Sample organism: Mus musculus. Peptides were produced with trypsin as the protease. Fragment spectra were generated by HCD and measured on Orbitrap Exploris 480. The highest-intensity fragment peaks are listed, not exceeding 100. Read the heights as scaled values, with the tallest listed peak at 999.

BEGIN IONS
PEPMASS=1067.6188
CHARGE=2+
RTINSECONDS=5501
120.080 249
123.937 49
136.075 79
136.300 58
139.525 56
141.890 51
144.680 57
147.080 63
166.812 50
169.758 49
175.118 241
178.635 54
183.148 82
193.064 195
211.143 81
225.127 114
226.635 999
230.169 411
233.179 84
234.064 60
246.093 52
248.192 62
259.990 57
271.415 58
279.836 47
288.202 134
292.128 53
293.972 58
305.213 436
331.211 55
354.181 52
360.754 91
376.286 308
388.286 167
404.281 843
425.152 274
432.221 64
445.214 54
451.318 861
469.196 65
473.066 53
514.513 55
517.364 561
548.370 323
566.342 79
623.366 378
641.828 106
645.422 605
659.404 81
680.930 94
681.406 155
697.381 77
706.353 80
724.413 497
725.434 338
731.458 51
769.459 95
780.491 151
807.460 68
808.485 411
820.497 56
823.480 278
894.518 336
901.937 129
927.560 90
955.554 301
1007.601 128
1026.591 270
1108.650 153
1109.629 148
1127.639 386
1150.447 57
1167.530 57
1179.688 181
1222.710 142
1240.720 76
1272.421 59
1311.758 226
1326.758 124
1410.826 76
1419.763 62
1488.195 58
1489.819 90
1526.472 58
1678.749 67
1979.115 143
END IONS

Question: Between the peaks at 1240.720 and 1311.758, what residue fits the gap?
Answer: The residue matching the gap of 71.038 is alanine (A), residue mass 71.037.

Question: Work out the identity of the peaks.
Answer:
* 120.080 = imm(F)
* 136.075 = imm(Y)
* 292.128 = int(QY)
* 305.213 = whole tag
* 376.286 = a1
* 404.281 = b1
* 451.318 = y1
* 517.364 = b2
* 566.342 = y2
* 623.366 = y3
* 645.422 = b3
* 724.413 = y4
* 780.491 = a4
* 808.485 = b4
* 823.480 = y5
* 894.518 = y6
* 927.560 = a5
* 955.554 = b5
* 1007.601 = y7
* 1026.591 = b6
* 1108.650 = y8
* 1109.629 = b7-H2O
* 1127.639 = b7
* 1179.688 = y9
* 1222.710 = b8-H2O
* 1240.720 = b8
* 1311.758 = b9
* 1326.758 = y10
* 1410.826 = b10
* 1489.819 = y11

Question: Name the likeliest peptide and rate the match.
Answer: (tmtpro)-VIQYFATIAVTGDK(tmtpro)
Confidence: near certain
Lower-ranked matches: none found

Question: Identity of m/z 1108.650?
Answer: m/z 1108.650 is due to y8, that is, the last 8 residues (TIAVTGDK), charge 1+.